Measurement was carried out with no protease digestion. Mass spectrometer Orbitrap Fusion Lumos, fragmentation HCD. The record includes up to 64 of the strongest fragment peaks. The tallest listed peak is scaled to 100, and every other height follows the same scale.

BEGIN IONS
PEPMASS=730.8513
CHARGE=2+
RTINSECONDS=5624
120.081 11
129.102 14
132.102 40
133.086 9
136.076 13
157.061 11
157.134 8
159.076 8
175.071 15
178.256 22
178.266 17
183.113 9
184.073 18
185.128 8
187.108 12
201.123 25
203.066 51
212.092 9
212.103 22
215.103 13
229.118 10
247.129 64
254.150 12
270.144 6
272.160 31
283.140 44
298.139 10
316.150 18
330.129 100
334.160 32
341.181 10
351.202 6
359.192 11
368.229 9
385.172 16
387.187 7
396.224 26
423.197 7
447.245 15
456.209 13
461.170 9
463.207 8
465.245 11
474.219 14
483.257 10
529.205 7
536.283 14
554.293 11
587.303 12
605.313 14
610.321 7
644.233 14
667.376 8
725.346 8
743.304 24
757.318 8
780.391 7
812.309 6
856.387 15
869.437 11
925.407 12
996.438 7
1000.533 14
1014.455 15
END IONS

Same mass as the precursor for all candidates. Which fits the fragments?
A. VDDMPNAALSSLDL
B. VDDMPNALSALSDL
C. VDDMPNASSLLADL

(B)

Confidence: 0.99
Matched peaks: y1 (132.102); int AL-CO (157.134); int SA (159.076); int SD-CO (175.071); int LS-H2O (183.113); int AL (185.128); a2 (187.108); int LS (201.123); int SD (203.066); int PN (212.103); b2 (215.103); y2-H2O (229.118); y2 (247.129); int ALS-H2O (254.150); int ALS (272.160); int PNA (283.140); y3-H2O (316.150); b3 (330.129); y3 (334.160); int SALS (359.192); int ALSD (387.187); int PNAL (396.224); y4 (447.245); b4 (461.170); int PNALS (483.257); int PNALSA (554.293); y6-H2O (587.303); y6 (605.313); b7 (743.304); b8 (856.387); b9-H2O (925.407); b10-H2O (996.438); y10 (1000.533); b10 (1014.455)